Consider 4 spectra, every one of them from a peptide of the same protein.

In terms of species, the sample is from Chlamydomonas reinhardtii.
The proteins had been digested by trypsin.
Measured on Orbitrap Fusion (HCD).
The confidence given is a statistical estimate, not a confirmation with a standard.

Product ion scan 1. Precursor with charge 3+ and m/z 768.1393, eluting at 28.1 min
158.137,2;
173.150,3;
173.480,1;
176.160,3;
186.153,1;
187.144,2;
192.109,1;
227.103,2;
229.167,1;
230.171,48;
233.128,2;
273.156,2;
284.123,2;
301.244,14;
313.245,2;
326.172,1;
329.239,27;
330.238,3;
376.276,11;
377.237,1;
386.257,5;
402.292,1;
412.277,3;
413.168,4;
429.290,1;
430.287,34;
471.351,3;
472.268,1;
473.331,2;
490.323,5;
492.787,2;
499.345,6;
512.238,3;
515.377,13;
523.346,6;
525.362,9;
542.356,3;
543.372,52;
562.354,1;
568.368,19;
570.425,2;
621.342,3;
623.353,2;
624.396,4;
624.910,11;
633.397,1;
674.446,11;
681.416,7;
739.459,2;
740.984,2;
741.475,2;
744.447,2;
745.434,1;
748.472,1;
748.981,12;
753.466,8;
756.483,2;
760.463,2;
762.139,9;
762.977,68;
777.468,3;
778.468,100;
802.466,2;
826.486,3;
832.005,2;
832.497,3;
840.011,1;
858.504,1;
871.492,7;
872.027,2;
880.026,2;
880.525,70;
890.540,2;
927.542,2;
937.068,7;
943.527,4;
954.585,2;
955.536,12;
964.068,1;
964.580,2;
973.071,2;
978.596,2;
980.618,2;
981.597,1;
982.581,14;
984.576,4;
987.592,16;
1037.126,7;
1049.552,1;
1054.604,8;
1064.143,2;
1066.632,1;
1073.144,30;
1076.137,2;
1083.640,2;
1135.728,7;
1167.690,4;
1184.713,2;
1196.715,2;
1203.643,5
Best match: (tmt)-VTIPEGEVIK(tmt)PGTFK(tmt) [0.99]
Marked peaks: 778.47: y5, 880.53: y12++, 762.98: b10++, 543.37: b3, 230.17: whole tag, 430.29: b2, 329.24: b1, 568.37: y6++, 987.59: y14++, 301.24: a1, 515.38: a3, 955.54: b7, 624.91: y7++, 376.28: y1, 674.45: y8++, 525.36: b3-H2O, 762.14: prec-H2O+++, 1054.60: b8, 681.42: y4, 1135.73: y6, 937.07: y13++, 523.35: y2, 1167.69: b9, 624.40: y3, 413.17: PEGE internal, 512.24: PEGEV internal, 412.28: b2-H2O, 471.35: IK(tmt) internal, 826.49: b6, 760.46: y5-H2O, 832.01: y11++, 978.60: y14-H2O++, 890.54: b13++, 927.54: a7, 284.12: PEG internal, 227.10: PE internal, 402.29: a2, 840.01: b12++, 964.07: b14++

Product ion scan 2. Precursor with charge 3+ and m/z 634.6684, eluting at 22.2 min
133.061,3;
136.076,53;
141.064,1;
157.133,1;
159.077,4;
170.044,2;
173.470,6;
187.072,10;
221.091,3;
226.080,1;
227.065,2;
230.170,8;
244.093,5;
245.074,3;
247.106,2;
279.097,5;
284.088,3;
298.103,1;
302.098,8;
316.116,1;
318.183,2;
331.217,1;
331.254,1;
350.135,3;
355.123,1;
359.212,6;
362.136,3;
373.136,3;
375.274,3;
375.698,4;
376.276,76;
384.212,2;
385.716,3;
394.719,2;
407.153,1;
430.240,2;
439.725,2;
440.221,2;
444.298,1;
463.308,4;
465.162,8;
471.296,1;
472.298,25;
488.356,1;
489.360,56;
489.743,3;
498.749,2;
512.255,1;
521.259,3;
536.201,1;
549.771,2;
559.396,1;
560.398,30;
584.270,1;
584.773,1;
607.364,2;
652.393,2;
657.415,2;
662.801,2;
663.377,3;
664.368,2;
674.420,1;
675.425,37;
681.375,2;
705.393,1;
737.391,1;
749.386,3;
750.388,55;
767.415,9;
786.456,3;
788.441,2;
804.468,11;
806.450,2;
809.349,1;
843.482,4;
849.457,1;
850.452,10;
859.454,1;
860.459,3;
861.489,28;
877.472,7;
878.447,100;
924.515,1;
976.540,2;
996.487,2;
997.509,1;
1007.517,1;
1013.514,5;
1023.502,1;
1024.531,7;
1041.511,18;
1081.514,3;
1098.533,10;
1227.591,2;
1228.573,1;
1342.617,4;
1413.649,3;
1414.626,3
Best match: (tmt)-EIYDQYGEDAIK(tmt) [0.99]
Marked peaks: 878.45: b5, 376.28: y1, 489.36: y2, 750.39: b4, 136.08: Y immonium, 675.43: y4, 560.40: y3, 861.49: y6, 472.30: b2, 1041.51: b6, 804.47: y5, 850.45: a5, 187.07: GE internal, 1098.53: b7, 230.17: whole tag, 465.16: YGED internal, 302.10: GED internal, 359.21: b1, 1013.51: a6, 244.09: DQ internal, 279.10: YD internal, 843.48: y6-H2O, 159.08: GE-CO internal, 1081.51: b7-NH3, 221.09: YG internal, 350.14: YGE internal, 373.14: GEDA internal, 1413.65: b10, 786.46: y5-H2O, 284.09: GED-H2O internal, 657.42: y4-H2O, 607.36: a3, 444.30: a2, 1007.52: y7-NH3, 316.12: EDA internal, 298.10: EDA-H2O internal, 1023.50: b6-H2O, 331.22: a1

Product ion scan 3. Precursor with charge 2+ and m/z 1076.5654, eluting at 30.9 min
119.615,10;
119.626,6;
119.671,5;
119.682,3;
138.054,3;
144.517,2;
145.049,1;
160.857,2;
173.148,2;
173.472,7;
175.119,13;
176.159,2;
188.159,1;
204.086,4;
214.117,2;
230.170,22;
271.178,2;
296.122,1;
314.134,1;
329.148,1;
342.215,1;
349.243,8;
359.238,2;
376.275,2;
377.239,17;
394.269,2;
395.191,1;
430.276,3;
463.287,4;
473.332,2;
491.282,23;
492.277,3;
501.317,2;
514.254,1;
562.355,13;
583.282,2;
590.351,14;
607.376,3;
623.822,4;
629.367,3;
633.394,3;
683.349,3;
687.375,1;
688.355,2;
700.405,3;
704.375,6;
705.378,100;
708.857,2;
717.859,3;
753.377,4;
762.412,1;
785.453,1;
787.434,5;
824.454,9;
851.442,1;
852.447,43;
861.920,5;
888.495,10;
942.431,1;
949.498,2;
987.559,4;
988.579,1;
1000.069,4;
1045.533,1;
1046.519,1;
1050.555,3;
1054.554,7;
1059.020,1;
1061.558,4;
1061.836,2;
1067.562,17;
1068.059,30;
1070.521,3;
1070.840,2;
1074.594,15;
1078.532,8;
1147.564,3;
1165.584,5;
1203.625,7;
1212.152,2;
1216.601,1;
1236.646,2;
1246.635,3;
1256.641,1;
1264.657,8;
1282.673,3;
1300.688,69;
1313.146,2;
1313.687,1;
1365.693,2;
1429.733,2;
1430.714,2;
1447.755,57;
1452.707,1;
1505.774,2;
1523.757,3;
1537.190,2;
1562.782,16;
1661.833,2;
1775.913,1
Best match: (tmt)-FNVDFPESVTSAQAAAIR [0.99]
Marked peaks: 705.38: b4, 1300.69: y13, 1447.76: y14, 852.45: b5, 1068.06: prec-NH3++, 491.28: b2, 230.17: whole tag, 377.24: b1, 1067.56: prec-H2O++, 1562.78: y15, 1074.59: y11, 590.35: b3, 175.12: y1, 562.36: a3, 888.50: y9, 824.45: a5, 349.24: a1, 1264.66: b9, 1078.53: b7, 1203.63: y12, 1165.58: b8, 787.43: y8, 987.56: y10, 463.29: a2, 629.37: y6, 700.41: y7, 430.28: y4, 1246.64: b9-H2O, 1282.67: y13-H2O, 1147.56: b8-H2O, 1523.76: b12, 501.32: y5, 1365.69: b10, 949.50: b6, 688.36: b4-NH3, 271.18: y2-NH3, 1236.65: a9, 214.12: NV internal, 1661.83: y16, 1429.73: y14-H2O, 1430.71: y14-NH3, 1505.77: b12-H2O, 359.24: y3, 1452.71: b11, 687.38: b4-H2O, 342.22: y3-NH3, 514.25: PESVT internal, 1775.91: y17, 314.13: PES internal, 329.15: NVD internal

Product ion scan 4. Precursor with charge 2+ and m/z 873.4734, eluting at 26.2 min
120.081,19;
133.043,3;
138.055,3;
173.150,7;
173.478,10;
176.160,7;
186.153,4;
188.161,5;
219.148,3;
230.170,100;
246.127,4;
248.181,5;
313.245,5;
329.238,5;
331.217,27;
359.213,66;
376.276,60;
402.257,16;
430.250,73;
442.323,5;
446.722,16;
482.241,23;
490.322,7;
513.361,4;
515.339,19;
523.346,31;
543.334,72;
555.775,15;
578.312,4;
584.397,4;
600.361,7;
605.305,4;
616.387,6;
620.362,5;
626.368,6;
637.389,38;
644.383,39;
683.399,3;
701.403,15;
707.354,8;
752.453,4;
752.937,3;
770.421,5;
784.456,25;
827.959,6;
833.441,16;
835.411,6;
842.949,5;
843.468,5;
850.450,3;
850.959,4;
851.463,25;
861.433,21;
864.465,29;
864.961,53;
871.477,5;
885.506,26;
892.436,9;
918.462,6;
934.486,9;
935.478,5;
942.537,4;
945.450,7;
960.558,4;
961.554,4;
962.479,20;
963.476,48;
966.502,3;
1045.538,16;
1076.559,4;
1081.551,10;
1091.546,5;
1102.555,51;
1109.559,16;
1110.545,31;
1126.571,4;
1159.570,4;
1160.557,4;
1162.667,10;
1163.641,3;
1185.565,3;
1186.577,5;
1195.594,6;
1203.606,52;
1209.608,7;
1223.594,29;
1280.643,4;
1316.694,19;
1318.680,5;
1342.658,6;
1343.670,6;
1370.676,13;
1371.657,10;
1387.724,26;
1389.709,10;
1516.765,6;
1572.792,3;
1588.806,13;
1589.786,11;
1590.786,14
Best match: (tmt)-EALTGC(cam)TFNFK(tmt) [0.99]
Marked peaks: 230.17: whole tag, 430.25: b2, 543.33: b3, 359.21: b1, 376.28: y1, 864.96: prec-NH3++, 1203.61: y8, 1102.56: y7, 644.38: b4, 637.39: y3, 523.35: y2, 864.47: prec-H2O++, 1223.59: b9, 331.22: a1, 1387.72: y10, 885.51: y5, 784.46: y4, 861.43: b6, 962.48: b7, 120.08: F immonium, 1316.69: y9, 515.34: a3, 402.26: a2, 1109.56: b8, 1045.54: y6, 833.44: a6, 701.40: b5, 1370.68: b10, 1081.55: a8, 934.49: a7, 1195.59: a9, 626.37: b4-H2O, 616.39: a4, 620.36: y3-NH3, 1186.58: y8-NH3, 1091.55: b8-H2O, 683.40: b5-H2O, 133.04: C(cam) immonium

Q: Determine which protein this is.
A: DnaJ-like protein (CHLRE_17g701500v5, A0A2K3CNY6).

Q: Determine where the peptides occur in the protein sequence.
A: EIYDQYGEDAIK (94-105), EALTGCTFNFK (307-317), VTIPEGEVIKPGTFK (326-340), FNVDFPESVTSAQAAAIR (363-380).

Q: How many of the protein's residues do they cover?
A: A total of 56 of 450 residues (12%).